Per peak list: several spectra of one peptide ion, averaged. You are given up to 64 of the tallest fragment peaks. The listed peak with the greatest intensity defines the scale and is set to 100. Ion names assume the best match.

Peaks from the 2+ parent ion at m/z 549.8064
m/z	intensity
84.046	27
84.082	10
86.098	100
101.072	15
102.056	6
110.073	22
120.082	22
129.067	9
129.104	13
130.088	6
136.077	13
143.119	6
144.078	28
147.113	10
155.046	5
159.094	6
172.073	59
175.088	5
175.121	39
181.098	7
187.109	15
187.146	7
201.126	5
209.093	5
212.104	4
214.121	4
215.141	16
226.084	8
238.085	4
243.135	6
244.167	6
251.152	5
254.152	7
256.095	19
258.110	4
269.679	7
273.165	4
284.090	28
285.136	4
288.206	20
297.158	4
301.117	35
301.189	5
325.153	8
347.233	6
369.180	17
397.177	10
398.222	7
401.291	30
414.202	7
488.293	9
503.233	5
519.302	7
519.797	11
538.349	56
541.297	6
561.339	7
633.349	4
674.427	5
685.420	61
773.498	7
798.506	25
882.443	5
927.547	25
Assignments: 175.12 y1 +R | 288.21 y2 +I | 401.29 y3 +L | 538.35 y4 +H | 269.68 y4(2+) | 685.42 y5 +F | 798.51 y6 +L | 927.55 y7 +E | 172.07 b1 +(+43.01)-Q | 301.12 b2 +E | 414.20 b3 +L | 284.09 b2-NH3 | 397.18 b3-NH3 | 144.08 a1 | 541.30 prec-NH3(2+) | 215.14 internal EL-CO | 243.14 internal EL | 251.15 internal HL | 285.14 internal FH | 398.22 internal LFH | 84.05 imm(E-H2O) | 86.10 imm(L/I) | 101.07 imm(Q) | 102.06 imm(E) | 110.07 imm(H) | 120.08 imm(F)
Best candidate: (+43.01)-QELFHLIR
Posterior probability: 99%
Chemical formula: C50H79N15O13
Bonds covered: 7 of 7
From protein: Nitrite reductase (NADH) large subunit (nirB, P08201)
Organism: Escherichia coli

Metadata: Sample species: Escherichia coli. Fragmentation used: HCD.